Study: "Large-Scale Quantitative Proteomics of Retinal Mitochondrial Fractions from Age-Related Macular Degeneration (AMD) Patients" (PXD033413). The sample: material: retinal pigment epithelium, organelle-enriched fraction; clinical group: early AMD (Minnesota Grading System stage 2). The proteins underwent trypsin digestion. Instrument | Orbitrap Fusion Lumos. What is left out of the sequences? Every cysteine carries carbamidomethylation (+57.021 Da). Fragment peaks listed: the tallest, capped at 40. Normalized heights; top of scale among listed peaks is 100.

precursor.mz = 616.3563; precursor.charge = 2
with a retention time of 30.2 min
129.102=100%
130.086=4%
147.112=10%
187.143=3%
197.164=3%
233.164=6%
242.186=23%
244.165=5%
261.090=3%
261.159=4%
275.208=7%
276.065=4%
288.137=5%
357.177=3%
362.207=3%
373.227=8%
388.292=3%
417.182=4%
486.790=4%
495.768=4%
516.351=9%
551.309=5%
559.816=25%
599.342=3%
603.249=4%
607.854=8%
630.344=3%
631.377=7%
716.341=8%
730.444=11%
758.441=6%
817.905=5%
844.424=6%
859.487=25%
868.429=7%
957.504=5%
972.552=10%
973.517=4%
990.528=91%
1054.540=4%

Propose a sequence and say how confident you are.
LKMEVDQLKK [99%]

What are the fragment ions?
- y1-H2O+, 129.102
- y1-NH3+, 130.086
- y1+, 147.112
- b2+, 242.186
- ME internal, 261.090
- y2+, 275.208
- DQL internal, 357.177
- b3+, 373.227
- y3+, 388.292
- y8++, 495.768
- y4+, 516.351
- y9++, 559.816
- y5+, 631.377
- y6+, 730.444
- b7+, 844.424
- y7+, 859.487
- b8+, 957.504
- y8+, 990.528

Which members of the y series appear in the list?
y1, y2, y3, y4, y5, y6, y7, y8 and y9.

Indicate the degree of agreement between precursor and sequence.
The theoretical value, m/z 616.3576, yields a relative error of -2.1 ppm.

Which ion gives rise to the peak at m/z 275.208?
What appears at m/z 275.208 is y2+, namely the last 2 residues (KK), charge 1+.

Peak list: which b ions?
b2, b3, b7 and b8.